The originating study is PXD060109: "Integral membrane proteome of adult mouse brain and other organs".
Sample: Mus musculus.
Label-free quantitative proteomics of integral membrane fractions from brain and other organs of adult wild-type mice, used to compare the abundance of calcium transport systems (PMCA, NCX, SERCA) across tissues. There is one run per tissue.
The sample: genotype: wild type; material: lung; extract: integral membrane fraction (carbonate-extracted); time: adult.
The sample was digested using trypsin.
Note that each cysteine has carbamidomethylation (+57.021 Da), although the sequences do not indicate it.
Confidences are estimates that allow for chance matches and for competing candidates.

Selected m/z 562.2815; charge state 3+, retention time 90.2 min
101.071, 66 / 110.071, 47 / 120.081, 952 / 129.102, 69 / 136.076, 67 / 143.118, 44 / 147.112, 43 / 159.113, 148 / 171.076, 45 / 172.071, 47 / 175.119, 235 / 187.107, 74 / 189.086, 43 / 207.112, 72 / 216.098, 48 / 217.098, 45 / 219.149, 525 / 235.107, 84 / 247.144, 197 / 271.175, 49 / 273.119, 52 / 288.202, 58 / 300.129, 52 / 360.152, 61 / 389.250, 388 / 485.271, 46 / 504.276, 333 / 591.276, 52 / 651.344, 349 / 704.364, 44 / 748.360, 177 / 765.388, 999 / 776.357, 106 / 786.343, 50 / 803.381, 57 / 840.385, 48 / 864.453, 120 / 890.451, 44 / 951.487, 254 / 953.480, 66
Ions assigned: 175.119: y1 +R; 288.202: y2 +I; 389.250: y3 +T; 504.276: y4 +D; 651.344: y5 +F; 765.388: y6 +N; 864.453: y7 +V; 951.487: y8 +S; 247.144: b2 +VF; 271.175: y2-NH3; 748.360: y6-NH3; 219.149: a2; 159.113: SV-CO internal; 171.076: ST-H2O internal; 172.071: NG internal; 187.107: SV internal; 189.086: ST internal; 207.112: FS-CO internal; 216.098: TN internal; 217.098: FS-H2O internal; 235.107: FS internal; 273.119: TNG internal; 300.129: NGQ internal; 360.152: STNG internal; 101.071: imm. Q; 120.081: imm. F
Sequences that fit:
1. VFSTNGQSVNFDTIR | secure
Mods: none
Formula: C73H113N21O25
Precursor mass error: +0.6 ppm
Share of listed intensity explained: 88%
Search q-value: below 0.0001
Source protein: Pulmonary surfactant-associated protein A (Sftpa1, P35242)
Position in protein: 138-152
Species: Mus musculus
Precursor neutral mass: 1683.823 Da
Residues the ladder does not order: V1-F2, S3-Q7